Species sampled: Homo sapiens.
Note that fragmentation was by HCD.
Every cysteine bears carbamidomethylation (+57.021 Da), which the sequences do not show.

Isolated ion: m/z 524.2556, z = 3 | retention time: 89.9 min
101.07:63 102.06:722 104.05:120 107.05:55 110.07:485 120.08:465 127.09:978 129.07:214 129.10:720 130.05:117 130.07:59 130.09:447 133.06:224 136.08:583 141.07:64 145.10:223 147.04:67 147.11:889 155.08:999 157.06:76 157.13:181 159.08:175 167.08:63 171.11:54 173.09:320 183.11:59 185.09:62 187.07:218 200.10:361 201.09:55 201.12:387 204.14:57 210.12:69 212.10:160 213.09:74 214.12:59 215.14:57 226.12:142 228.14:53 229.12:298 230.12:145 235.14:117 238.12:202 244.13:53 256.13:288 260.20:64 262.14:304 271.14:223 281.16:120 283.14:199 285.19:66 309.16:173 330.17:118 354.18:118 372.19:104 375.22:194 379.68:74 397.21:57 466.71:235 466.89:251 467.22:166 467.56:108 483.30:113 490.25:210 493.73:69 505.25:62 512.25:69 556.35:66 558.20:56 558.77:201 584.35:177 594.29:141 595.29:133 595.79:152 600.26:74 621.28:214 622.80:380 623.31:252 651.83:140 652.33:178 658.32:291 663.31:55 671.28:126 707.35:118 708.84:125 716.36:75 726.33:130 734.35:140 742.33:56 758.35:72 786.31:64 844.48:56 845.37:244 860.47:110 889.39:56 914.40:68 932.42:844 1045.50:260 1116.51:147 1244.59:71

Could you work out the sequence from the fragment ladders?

Precursor m/z = 524.2556, charge = 3+, neutral mass = 1569.745 Da.

Take water plus a proton (19.018) as the start and read the y series from the C-terminus:
y1 147.11: +128.09 = K
y2 262.14: +115.03 = D
y3 375.22: +113.08 = L/I
y4 490.25: +115.03 = D
y5 621.28: +131.03 = M
y6 758.35: +137.07 = H
y7 845.37: +87.02 = S
y8 932.42: +87.05 = S
y9 1045.50: +113.08 = L/I
y 1244.59: +199.09 = a gap that fits A + Q (order open)
Subtracting the last y ion from MH+: 326.16 = unidentified residues

Series: b; read from: N-terminus; start: a proton (1.007):
b2 155.08: +154.07 = a gap that fits G + P (order open)
b3 256.13: +101.05 = T

Across the two ladders, b 256.13 to the complement of y 1244.59: 71.04 = A

Reading, N- to C-terminus: [gap 154.07]TA[gap 199.09]LSSHMDLDK (unresolved stretches are given as masses). Leu and Ile weigh the same, so both are written L.

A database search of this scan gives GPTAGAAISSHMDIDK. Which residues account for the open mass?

Gap 154.07 -> GP (154.074)
Gap 199.09 -> GAA (199.096)
Total: 1569.746 Da calculated, 1569.745 Da from the precursor.

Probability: 0.99
Peak identities: AG-28 internal at 101.07, imm(M) at 104.05, imm(H) at 110.07, a2 at 127.09, AG internal at 129.07, y1-18 at 129.10, y1-17 at 130.09, TA-28 internal at 145.10, y1 at 147.11, b2 at 155.08, TA internal at 173.09, IS-18 internal at 183.11, AGA internal at 200.10, IS internal at 201.12, a3 at 228.14, DI internal at 229.12, b3-18 at 238.12, y2-18 at 244.13, b3 at 256.13, y2 at 262.14, AGAA internal at 271.14, b4-18 at 309.16, y3 at 375.22, y6(2+) at 379.68, y8(2+) at 466.71, y4 at 490.25, y15(3+) at 505.25, y10(2+) at 558.77, y11(2+) at 594.29, y5 at 621.28, y12(2+) at 622.80, y13(2+) at 658.32, y14(2+) at 708.84, y6 at 758.35, y7 at 845.37, y8-18 at 914.40, y8 at 932.42, y9 at 1045.50, y10 at 1116.51, y12 at 1244.59